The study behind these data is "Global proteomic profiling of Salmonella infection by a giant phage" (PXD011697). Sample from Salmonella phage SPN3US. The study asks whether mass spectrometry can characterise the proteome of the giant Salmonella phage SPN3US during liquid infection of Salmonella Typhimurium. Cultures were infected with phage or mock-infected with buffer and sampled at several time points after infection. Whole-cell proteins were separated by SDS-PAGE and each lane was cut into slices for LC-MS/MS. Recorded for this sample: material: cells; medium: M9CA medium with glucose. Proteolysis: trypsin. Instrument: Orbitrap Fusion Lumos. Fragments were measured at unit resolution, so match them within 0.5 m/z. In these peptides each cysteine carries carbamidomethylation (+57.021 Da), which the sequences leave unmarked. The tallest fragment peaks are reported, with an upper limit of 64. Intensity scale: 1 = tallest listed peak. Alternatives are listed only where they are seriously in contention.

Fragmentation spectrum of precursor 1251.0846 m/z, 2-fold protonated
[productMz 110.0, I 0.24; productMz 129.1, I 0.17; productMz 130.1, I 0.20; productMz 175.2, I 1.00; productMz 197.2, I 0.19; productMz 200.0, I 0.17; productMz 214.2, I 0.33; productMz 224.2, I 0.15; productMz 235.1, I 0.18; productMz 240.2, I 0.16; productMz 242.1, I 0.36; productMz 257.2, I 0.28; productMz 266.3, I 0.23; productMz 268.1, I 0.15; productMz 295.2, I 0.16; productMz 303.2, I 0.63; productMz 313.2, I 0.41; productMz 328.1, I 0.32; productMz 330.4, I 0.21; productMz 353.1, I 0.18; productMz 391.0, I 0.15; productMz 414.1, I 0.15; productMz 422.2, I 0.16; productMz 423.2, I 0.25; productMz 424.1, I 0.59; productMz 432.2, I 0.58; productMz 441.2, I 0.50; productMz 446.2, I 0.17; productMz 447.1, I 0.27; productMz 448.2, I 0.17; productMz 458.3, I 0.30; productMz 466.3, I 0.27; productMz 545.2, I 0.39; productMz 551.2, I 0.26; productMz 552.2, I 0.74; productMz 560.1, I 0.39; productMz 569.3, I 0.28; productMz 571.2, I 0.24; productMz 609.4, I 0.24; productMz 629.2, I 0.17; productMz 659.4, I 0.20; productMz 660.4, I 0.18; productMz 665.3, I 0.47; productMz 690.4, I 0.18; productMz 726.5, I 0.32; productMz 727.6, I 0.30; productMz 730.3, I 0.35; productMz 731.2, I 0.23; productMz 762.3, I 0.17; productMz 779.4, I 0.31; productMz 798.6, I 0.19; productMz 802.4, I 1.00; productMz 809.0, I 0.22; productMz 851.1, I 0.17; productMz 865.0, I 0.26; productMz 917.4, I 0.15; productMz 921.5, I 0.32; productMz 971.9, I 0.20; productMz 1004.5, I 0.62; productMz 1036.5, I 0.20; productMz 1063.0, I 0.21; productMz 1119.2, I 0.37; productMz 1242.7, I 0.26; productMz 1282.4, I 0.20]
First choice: QLAQQLNM(+15.99)EFYDSDQEIEKR
P(correct): 99%
Modifications: oxidation on M8; Elemental formula: C106H165N29O39S; Theoretical neutral mass: 2500.1540 Da; Precursor mass error: +0.3 ppm; Bonds covered: 12 of 19; Precursor neutral mass: 2500.155 Da; Order taken from the database: Q1-L2, L6-F10, Y11-D12, Q15-E16
Annotation:
| m/z | ion |
|---|---|
| 175.2 | y1 |
| 214.2 | a2 |
| 224.2 | b2-H2O |
| 242.1 | b2 |
| 295.2 | b3-H2O |
| 303.2 | y2 |
| 313.2 | b3 |
| 423.2 | b4-H2O |
| 432.2 | y3 |
| 441.2 | b4 |
| 545.2 | y4 |
| 551.2 | b5-H2O |
| 552.2 | b5-NH3 |
| 569.3 | b5 |
| 665.3 | b6-NH3 |
| 779.4 | b7-NH3 |
| 802.4 | y6 |
| 917.4 | y7 |
| 1004.5 | y8 |
| 1282.4 | y10 |